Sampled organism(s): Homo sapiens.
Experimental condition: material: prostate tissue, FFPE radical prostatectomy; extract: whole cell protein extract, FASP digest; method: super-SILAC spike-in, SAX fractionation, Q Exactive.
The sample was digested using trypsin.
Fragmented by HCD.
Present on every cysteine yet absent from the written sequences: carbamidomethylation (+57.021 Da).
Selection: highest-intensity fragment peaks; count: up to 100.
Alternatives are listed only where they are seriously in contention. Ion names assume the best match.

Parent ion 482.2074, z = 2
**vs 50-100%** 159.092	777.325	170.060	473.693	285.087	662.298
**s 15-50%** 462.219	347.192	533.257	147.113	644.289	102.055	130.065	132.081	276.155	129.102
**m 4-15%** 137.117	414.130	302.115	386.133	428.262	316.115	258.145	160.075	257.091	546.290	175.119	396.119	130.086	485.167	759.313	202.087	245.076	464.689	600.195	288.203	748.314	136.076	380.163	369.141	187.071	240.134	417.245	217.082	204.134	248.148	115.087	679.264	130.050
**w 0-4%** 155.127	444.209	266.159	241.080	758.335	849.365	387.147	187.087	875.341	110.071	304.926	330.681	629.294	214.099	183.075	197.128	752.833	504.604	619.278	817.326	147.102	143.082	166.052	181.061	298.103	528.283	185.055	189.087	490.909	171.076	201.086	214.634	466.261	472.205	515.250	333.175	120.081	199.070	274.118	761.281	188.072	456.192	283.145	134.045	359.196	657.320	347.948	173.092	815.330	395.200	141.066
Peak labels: immonium E 102.06; y1-H2O 129.10; y1-NH3 130.09; y1 147.11; immonium W 159.09; int. EA-CO 173.09; int. EA-H2O 183.08; int. AN[Deamidated] 187.07; int. EA 201.09; int. DE-CO 217.08; int. DE 245.08; y2-H2O 258.15; a2 274.12; y2 276.16; int. DEA-H2O 298.10; b2 302.12; int. DEA 316.12; y3 347.19; y7-H2O++ 380.16; y4-H2O 444.21; y4 462.22; precursor-NH3++ 473.69; y5-H2O 515.25; y5 533.26; b5-NH3 600.20; y6-H2O 644.29; y6 662.30; y7-H2O 759.31; y7 777.33
Ranked matches:
1. WDEAN[Deamidated]AEK | 99%
PTMs: deamidation on N5
Elemental formula: C41H58N10O17
Precursor mass error: +2.2 ppm
Bond coverage: 7 of 7
Source protein: Oxysterol-binding protein 1 (OSBP, P22059)
Protein's organism: Homo sapiens